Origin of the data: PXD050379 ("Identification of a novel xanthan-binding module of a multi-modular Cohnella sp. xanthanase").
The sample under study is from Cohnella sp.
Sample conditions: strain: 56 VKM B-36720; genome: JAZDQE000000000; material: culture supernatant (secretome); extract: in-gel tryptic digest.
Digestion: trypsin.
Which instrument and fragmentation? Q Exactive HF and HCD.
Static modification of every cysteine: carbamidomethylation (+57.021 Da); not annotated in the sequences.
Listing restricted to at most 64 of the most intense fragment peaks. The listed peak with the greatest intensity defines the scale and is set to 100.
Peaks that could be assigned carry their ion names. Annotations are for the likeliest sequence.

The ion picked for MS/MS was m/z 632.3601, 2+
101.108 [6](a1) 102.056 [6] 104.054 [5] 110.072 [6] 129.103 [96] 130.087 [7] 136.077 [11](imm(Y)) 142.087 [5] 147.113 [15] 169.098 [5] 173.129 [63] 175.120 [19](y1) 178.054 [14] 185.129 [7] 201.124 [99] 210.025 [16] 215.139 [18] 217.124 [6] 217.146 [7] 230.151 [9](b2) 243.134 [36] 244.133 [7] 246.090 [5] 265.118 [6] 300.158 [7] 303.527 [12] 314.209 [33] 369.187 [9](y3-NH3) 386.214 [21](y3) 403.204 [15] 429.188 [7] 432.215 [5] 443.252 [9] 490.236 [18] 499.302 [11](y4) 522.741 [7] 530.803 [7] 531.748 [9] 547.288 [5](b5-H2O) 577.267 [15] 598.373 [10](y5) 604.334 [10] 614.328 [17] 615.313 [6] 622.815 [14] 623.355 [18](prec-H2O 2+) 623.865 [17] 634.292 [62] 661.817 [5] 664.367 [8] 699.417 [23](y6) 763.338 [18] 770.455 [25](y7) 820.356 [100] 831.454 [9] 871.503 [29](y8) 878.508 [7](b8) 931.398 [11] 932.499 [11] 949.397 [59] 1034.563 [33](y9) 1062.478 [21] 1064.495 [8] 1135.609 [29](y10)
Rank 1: KTYTATVIPNR
Probability: 0.99
Elemental formula: C56H94N16O17 | Mass error: +5.8 ppm | Bonds covered: 9 of 10 | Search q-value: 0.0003 | Observed mass: 1262.706 Da
Likely also present: SLLEGEGSSGGGGR (2+), giving b2 201.124, b3 314.209, y5 403.204, b4 443.252, y6 490.236, y7 577.267, y8 634.292, y9 763.338, y10 820.356, y11 949.397, y12 1062.478